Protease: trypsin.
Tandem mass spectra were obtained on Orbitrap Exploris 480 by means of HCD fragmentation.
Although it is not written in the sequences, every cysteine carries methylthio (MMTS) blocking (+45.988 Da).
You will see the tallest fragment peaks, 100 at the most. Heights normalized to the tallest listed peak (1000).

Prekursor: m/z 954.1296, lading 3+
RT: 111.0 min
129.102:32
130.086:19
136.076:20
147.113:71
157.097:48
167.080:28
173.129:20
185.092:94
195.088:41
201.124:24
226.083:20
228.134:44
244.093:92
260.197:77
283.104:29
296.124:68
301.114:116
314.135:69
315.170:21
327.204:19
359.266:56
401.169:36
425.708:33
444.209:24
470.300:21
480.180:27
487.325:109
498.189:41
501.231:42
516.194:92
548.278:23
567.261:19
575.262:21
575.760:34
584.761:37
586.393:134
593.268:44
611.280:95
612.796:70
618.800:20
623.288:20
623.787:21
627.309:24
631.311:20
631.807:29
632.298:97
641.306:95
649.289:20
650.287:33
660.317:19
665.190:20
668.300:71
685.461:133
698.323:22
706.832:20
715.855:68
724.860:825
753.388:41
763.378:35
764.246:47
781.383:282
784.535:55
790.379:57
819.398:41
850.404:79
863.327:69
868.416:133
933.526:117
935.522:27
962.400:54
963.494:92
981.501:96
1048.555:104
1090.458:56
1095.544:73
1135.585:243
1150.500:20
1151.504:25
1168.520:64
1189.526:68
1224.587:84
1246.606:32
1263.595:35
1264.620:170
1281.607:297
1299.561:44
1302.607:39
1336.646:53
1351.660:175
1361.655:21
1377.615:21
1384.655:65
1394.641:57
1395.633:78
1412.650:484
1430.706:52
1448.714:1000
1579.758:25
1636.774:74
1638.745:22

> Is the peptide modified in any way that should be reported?
No reportable modification.

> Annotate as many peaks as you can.
1448.714 y(13), 724.860 y(13)++, 1412.650 b(14), 1281.607 b(13), 781.383 b(8), 1135.585 y(10), 1351.660 y(12), 1264.620 y(11), 586.393 y(5), 868.416 b(9), 685.461 y(6), 933.526 y(8), 301.114 NEG internal, 487.325 y(4), 1048.555 y(9), 632.298 b(13)-H2O++, 981.501 b(10), 641.306 b(13)++, 611.280 b(6), 185.092 PS internal, 244.093 NE internal, 963.494 b(10)-H2O, 516.194 PSESD internal, 1224.587 b(12), 850.404 b(9)-H2O, 1395.633 b(14)-NH3, 260.197 y(2), 1636.774 y(15), 1095.544 b(11), 147.113 y(1), 668.300 b(7), 612.796 b(12)++, 314.135 PSE internal, 715.855 y(13)-H2O++, 296.124 PSE-H2O internal, 1384.655 a(14), 790.379 y(14)++, 1394.641 b(14)-H2O, 359.266 y(3), 784.535 y(7), 1430.706 y(13)-H2O, 157.097 PS-CO internal, 228.134 LN internal, 593.268 b(6)-H2O, 753.388 a(8), 498.189 b(5), 195.088 b(2), 401.169 PSES internal, 763.378 b(8)-H2O, 1263.595 b(13)-H2O, 650.287 b(7)-H2O, 425.708 b(9)-H2O++, 129.102 y(1)-H2O, 283.104 NEG-H2O internal, 167.080 PS-H2O internal, 480.180 b(5)-H2O, 1579.758 y(14), 201.124 LS internal, 444.209 SLNE internal, 548.278 b(11)++, 470.300 y(4)-NH3, 665.190 PSESDC internal, 226.083 NE-H2O internal, 173.129 LS-CO internal, 706.832 b(14)++, 327.204 VVQ internal, 130.086 y(1)-NH3

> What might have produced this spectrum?
GHDSTLGLSLNEGMPSESDCVVVQVLK
ID confidence: 0.99

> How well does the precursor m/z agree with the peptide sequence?
That is an error of +7.6 ppm, since the calculated m/z is 954.1224.

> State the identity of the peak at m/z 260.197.
mz=260.197; ion=y(2); description=the last 2 residues (LK), charge 1+